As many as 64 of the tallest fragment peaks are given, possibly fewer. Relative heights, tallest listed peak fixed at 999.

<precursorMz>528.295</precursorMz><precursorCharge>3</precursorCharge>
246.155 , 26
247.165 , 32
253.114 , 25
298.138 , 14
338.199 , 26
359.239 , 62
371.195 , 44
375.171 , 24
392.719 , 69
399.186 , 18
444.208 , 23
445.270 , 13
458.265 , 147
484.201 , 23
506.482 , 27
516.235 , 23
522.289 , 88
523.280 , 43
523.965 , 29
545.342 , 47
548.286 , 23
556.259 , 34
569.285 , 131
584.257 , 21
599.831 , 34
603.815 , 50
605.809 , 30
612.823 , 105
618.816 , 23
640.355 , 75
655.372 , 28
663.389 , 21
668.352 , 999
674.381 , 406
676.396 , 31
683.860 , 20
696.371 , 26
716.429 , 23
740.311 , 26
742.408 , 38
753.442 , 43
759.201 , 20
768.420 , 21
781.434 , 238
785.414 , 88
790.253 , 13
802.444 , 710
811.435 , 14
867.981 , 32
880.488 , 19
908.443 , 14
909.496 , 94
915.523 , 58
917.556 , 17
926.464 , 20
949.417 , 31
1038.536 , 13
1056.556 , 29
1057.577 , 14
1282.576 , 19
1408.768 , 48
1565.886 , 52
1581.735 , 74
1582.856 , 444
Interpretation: IHNFGVIQEK[Carboxymethyl]LAR - favoured
Precursor neutral mass: 1581.863 Da
Ion assignments: b6 668.352 | y6 802.444 | y5 674.381 | b7 781.434 | y7^2 458.265 | b5 569.285 | b10^2 612.823 | b8 909.496 | y6-NH3 785.414 | prec-H2O^3 522.289 | a6 640.355 | y6-H2O^2 392.719 | y3 359.239 | y7 915.523 | b10-H2O^2 603.815 | b12 1408.768 | y4 545.342 | int. IQE 371.195 | a7 753.442 | y2 246.155 | b12-NH3^2 696.371 | int. QEK[Carboxymethyl] 444.208 | b9 1038.536

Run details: The sample was obtained from Mus musculus. Sample conditions: material: kidney. Digested with trypsin. Which instrument? timsTOF Pro. These are deconvoluted peaks, so an ion of higher charge, the precursor included, can appear at its 1+ m/z.